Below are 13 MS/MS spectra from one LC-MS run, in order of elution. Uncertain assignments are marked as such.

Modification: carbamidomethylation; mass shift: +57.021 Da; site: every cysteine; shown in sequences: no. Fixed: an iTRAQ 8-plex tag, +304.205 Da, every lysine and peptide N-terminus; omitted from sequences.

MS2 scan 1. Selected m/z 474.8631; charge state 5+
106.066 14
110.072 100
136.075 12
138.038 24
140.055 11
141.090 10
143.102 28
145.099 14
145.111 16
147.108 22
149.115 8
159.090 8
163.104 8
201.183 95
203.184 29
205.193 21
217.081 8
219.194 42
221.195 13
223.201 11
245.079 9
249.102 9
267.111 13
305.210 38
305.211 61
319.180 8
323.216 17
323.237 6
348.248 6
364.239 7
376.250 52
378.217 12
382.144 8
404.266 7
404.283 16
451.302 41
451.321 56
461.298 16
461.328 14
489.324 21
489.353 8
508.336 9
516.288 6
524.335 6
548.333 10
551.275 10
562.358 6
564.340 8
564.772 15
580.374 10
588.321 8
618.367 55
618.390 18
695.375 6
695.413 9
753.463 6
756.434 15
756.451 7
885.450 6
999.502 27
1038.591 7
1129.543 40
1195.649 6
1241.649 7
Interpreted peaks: none
Proposed peptide: unassigned

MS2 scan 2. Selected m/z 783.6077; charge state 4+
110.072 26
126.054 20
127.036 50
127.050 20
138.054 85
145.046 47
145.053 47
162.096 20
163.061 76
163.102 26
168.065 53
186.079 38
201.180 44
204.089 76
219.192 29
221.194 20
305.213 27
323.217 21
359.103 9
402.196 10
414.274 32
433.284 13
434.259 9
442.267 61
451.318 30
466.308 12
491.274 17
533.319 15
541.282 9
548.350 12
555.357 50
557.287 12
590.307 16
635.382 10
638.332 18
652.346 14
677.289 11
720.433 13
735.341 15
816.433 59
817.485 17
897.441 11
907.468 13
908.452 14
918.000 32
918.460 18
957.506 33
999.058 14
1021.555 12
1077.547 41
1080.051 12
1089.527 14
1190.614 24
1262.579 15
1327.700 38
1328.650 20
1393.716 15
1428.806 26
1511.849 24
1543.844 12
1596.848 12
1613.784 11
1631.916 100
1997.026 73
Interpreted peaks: none
Proposed peptide: not identified

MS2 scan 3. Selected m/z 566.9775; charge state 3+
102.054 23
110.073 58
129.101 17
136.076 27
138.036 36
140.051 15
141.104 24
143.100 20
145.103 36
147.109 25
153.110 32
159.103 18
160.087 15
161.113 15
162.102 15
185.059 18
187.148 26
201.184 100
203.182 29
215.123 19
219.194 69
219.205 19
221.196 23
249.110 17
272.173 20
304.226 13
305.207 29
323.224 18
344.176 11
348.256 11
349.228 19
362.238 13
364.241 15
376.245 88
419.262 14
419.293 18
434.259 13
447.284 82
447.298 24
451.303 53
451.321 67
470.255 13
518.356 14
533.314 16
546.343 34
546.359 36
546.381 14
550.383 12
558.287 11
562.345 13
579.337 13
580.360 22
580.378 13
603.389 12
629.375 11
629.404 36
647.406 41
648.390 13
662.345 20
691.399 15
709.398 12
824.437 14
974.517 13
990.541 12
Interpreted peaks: 451.321 (y1 +K), 580.360 (y2 +E), 709.398 (y3 +E), 824.437 (y4 +D), 662.345 (y9²⁺), 376.245 (b1 +A), 447.284 (b2 +A), 546.359 (b3 +V), 647.406 (b4 +T), 990.541 (b7 +IDD), 562.345 (y2-H2O), 691.399 (y3-H2O), 629.404 (b4-H2O), 348.256 (a1), 419.293 (a2), 518.356 (a3), 102.054 (imm. E)
Proposed peptide: AAVTIDDEEK
Match probability: 98%
Other candidates: -
Calculated monoisotopic mass: 1697.9297 Da
Backbone bonds with an ion: 8 of 9
Order not shown by the fragments: I5-D6

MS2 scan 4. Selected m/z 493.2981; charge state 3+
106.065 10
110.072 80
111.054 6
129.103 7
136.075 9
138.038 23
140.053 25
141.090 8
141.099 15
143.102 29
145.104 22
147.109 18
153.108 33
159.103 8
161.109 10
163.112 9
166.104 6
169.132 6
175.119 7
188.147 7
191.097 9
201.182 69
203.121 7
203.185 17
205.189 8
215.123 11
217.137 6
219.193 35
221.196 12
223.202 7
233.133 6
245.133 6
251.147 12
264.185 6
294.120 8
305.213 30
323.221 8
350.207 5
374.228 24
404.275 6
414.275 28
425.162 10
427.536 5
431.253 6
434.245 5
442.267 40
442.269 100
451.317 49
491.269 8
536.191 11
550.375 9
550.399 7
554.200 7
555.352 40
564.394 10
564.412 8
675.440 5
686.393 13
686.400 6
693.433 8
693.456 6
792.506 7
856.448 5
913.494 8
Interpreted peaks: 451.317 (y1 +K), 564.394 (y2 +I), 693.433 (y3 +E), 792.506 (y4 +V), 442.269 (b1 +H), 555.352 (b2 +L), 686.393 (b3 +M), 675.440 (y3-H2O), 414.275 (a1), 110.072 (imm. H), 305.213 (intact tag)
Proposed peptide: HLMVEIK
Match probability: 90%
Other candidates: -
Calculated monoisotopic mass: 1476.8948 Da
Backbone bonds with an ion: 6 of 6
Order not shown by the fragments: none

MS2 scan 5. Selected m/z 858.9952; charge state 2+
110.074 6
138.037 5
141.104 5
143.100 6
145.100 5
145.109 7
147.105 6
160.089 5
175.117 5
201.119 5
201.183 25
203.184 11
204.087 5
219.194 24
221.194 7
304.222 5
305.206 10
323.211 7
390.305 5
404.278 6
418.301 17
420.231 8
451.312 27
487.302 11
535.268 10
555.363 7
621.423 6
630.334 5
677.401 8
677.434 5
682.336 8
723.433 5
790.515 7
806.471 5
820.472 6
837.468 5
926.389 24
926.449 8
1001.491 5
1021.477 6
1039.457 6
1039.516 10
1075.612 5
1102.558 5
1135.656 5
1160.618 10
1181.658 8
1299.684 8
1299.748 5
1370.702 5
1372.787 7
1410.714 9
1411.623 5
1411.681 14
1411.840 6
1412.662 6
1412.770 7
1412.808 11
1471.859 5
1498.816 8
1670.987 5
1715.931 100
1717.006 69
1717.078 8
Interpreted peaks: none
Proposed peptide: unidentified

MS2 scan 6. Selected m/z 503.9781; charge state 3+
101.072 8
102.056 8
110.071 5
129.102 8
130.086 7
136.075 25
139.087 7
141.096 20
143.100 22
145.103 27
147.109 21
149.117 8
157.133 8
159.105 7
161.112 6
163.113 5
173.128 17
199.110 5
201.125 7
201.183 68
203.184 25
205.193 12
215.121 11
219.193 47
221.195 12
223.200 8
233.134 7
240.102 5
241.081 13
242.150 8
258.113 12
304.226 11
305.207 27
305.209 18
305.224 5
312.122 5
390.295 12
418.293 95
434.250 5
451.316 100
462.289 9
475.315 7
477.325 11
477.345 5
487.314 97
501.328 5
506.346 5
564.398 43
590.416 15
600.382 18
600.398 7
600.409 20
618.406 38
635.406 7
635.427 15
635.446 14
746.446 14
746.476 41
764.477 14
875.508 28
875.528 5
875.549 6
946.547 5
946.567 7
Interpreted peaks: 451.316 (y1 +K), 564.398 (y2 +L), 635.427 (y3 +A), 764.477 (y4 +E), 418.293 (b1 +L), 618.406 (b3 +SL), 746.476 (b4 +Q), 875.508 (b5 +E), 946.547 (b6 +A), 487.314 (b2-H2O), 600.398 (b3-H2O), 390.295 (a1), 477.325 (a2), 590.416 (a3), 242.150 (internal-LQ), 101.072 (imm. Q), 102.056 (imm. E), 305.209 (intact tag)
Proposed peptide: LSLQEALK
Match probability: 85%
Other candidates: -
Calculated monoisotopic mass: 1508.9388 Da
Backbone bonds with an ion: 6 of 7
Order not shown by the fragments: S2-L3

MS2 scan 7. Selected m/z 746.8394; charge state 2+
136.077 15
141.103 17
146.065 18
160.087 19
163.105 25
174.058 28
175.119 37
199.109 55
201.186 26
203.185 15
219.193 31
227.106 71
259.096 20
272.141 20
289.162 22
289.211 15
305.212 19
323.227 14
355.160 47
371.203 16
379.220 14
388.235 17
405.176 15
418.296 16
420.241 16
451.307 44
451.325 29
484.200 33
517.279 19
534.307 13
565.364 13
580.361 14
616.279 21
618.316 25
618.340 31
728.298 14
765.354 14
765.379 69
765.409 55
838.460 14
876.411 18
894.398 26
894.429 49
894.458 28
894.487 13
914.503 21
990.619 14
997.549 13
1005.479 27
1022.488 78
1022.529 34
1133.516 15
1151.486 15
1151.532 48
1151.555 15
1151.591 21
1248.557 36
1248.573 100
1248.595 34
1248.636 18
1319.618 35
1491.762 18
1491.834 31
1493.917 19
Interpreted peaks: none
Proposed peptide: no peptide assigned

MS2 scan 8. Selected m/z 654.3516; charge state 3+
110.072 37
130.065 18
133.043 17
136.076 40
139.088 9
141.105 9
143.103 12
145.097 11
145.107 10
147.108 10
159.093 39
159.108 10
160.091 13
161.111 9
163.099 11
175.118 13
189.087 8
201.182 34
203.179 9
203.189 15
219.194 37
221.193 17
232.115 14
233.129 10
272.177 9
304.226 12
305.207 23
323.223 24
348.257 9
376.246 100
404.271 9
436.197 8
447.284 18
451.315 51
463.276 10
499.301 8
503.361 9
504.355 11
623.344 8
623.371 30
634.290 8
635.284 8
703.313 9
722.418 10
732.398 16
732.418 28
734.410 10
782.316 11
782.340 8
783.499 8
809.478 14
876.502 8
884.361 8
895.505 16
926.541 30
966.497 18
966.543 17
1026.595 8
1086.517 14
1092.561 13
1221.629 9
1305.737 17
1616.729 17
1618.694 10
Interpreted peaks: 451.315 (y1 +K), 623.371 (y3 +GD), 809.478 (y5 +SV), 376.246 (b1 +A), 447.284 (b2 +A), 732.418 (b5 +LGD), 1221.629 (b9-H2O), 348.257 (a1), 136.076 (imm. Y), 159.093 (imm. W)
Proposed peptide: AALGDYAWSVGDK
Match probability: 65%
Other candidates: -

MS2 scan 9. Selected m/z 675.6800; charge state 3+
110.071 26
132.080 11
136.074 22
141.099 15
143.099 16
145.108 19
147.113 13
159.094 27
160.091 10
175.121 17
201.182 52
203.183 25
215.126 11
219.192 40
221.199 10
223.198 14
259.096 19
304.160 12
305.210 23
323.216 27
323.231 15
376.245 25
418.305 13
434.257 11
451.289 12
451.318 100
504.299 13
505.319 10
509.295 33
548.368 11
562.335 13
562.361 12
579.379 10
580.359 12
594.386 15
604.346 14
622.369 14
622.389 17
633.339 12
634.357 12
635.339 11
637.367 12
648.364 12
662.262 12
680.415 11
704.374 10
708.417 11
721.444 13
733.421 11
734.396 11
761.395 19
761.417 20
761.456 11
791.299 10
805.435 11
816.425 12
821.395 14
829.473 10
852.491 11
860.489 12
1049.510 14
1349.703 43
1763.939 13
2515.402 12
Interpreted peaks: 451.318 (y1 +K), 579.379 (y2 +Q), 829.473 (y4 +SY), 635.339 (b4), 821.395 (b5 +W), 1049.510 (b7 +ID), 562.361 (y2-NH3), 136.074 (imm. Y), 159.094 (imm. W)
Proposed peptide: TDGGWIDFSYQK
Match probability: 85%
Other candidates: -
Calculated monoisotopic mass: 2024.0465 Da
Backbone bonds with an ion: 6 of 11
Order not shown by the fragments: T1-G4, I6-D7, S9-Y10

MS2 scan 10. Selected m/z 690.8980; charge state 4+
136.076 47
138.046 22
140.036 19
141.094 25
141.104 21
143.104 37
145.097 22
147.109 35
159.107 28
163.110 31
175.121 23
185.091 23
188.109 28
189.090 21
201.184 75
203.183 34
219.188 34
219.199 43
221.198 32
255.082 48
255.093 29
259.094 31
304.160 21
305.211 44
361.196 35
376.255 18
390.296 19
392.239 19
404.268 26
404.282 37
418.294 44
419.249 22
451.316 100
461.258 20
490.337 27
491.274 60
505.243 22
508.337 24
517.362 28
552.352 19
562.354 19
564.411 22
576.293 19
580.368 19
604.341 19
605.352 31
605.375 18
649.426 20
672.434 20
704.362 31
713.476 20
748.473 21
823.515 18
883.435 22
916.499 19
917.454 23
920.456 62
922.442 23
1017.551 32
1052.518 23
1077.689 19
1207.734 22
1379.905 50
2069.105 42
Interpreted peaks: none
Proposed peptide: no confident match

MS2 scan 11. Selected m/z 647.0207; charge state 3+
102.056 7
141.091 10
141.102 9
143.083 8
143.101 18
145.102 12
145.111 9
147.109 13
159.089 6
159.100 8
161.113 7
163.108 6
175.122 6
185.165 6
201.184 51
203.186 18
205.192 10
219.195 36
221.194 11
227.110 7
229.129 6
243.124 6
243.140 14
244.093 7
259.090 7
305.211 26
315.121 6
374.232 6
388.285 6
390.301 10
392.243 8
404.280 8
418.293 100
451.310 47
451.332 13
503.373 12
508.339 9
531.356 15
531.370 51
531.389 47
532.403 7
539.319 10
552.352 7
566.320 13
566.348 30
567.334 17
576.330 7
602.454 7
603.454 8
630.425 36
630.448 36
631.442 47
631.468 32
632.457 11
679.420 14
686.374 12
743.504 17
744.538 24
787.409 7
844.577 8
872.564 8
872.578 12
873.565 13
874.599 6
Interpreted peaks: none
Proposed peptide: unidentified

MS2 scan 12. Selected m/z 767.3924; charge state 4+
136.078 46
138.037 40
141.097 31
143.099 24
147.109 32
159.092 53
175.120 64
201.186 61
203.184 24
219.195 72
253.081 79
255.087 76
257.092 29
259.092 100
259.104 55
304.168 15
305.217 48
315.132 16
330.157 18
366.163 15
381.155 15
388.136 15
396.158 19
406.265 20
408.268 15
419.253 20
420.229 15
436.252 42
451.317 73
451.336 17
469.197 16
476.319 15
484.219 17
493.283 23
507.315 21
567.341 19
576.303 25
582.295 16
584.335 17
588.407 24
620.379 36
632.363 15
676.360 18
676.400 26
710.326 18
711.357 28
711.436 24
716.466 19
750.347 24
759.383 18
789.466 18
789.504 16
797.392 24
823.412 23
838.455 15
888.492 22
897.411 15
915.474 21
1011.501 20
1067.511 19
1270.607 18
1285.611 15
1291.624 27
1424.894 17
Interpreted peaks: 175.120 (y1 +R), 711.357 (y5), 1291.624 (y10), 676.400 (b4), 136.078 (imm. Y), 159.092 (imm. W), 305.217 (intact tag)
Proposed peptide: NLSGIWNFTNPGAVSHNEILEMYR
Match probability: 80%
Other candidates: -

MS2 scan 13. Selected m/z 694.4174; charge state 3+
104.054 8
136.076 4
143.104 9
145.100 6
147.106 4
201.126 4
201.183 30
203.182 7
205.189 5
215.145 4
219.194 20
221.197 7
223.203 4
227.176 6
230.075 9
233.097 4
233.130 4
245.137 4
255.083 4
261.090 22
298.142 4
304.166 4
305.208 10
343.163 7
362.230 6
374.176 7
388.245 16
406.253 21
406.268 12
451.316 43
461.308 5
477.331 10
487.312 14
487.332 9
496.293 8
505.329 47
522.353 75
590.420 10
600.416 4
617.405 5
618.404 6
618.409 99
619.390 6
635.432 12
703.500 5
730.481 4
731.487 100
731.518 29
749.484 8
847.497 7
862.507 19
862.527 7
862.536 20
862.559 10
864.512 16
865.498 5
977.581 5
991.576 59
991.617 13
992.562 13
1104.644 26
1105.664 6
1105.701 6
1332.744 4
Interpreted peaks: none
Proposed peptide: no reliable match

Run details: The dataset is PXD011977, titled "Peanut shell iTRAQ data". The sample was obtained from Arachis hypogaea. The sample: run type: fraction series; material: shell; extract: high-pH reversed-phase peptide fraction; itraq channels: mixed treatment conditions. Protease used: trypsin. Mass spectrometer used: TripleTOF 5600.